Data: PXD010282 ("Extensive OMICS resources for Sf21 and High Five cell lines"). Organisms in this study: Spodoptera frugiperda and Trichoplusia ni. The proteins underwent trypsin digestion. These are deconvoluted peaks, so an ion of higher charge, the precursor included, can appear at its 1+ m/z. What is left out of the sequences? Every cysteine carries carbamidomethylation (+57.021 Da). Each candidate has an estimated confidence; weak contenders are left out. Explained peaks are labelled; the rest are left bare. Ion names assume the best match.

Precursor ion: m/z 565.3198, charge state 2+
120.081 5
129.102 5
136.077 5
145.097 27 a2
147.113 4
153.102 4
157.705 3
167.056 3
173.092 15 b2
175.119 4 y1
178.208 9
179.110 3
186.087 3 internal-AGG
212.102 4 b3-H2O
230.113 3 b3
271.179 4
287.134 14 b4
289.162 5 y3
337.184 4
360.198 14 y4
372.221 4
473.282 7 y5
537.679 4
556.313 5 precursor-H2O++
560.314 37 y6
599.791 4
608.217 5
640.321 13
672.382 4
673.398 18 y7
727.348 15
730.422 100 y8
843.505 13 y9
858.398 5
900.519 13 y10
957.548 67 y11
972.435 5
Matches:
* TAGGLGLSIAGGR - 99%
Chemical formula: C47H84N16O16; Monoisotopic mass: 1128.6251 Da; Bond coverage: 10 of 12; Observed mass: 1128.625 Da